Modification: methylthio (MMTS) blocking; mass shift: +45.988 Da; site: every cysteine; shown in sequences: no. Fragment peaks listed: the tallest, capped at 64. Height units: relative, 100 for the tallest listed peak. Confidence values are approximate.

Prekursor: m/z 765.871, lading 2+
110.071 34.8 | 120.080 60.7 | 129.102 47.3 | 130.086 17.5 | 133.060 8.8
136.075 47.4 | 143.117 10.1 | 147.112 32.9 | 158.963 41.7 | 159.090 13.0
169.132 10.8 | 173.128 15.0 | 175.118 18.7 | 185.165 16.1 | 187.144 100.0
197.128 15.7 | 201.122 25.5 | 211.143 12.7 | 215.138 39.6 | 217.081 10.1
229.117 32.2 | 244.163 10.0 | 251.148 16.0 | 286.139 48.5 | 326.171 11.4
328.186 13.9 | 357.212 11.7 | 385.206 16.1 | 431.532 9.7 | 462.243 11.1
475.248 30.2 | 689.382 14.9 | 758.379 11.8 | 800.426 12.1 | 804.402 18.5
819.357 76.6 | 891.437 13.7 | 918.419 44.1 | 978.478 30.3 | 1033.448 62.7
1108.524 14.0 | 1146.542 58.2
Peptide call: GDLVLDVGCGVGGPAR
Est. probability: 0.90
Theoretical neutral mass: 1529.7330 Da
Intensity explained: 31%
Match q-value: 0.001
Source protein: Sterol 24-C-methyltransferase ERG6 (ERG6, P25087)
Protein positions: 120-135
Species: Saccharomyces cerevisiae
Precursor neutral mass: 1529.727 Da
Peak assignments: 819.357 is y9; 1033.448 is y11; 1146.542 is y12; 286.139 is b3; 918.419 is b9; 175.118 is y1; 385.206 is b4; 328.186 is internal DLV; 357.212 is a4

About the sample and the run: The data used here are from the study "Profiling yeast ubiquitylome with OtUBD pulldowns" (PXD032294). Sample from Saccharomyces cerevisiae. Proteolysis was carried out with trypsin. The instrument used was Q Exactive.